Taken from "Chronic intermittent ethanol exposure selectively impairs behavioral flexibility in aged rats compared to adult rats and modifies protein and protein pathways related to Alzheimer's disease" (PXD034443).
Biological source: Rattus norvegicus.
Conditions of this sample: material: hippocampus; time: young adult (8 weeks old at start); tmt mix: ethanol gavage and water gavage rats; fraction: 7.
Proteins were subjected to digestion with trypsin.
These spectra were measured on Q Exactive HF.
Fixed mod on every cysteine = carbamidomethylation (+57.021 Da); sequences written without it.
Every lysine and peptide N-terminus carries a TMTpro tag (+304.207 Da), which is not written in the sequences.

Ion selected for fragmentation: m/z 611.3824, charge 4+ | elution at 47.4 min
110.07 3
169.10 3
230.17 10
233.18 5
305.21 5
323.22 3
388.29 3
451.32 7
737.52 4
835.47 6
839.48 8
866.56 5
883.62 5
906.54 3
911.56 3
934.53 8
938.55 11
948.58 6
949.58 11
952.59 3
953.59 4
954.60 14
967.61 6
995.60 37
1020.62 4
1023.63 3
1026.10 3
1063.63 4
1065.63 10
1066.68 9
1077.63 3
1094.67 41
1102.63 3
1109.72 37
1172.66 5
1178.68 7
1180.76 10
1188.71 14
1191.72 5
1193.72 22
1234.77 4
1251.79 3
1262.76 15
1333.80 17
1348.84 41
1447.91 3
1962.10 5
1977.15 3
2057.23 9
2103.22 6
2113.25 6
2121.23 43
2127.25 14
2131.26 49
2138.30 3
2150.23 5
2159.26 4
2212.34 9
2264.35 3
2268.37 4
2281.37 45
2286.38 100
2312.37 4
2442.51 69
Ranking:
- KEEVPAAPEKK 99%
Molecular formula: C86[13C]28H192N18[15N]8O30
Theoretical neutral mass: 2441.5000 Da
Error: +0.2 ppm
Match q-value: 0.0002
Source protein: Neurofilament heavy polypeptide (Nefh, P16884)
Protein positions: 993-1003
Observed mass: 2441.500 Da
Residues the ladder does not order: P8-E9
Peak identities: 305.21 -> intact tag | 451.32 -> y1 | 737.52 -> b1 | 866.56 -> b2 | 883.62 -> y2 | 967.61 -> a3 | 995.60 -> b3 | 1066.68 -> a4 | 1094.67 -> b4 | 1109.72 -> y4 | 1180.76 -> y5 | 1191.72 -> b5 | 1234.77 -> y6-17 | 1251.79 -> y6 | 1262.76 -> b6 | 1333.80 -> b7 | 1348.84 -> y7 | 1447.91 -> y8 | 2442.51 -> parent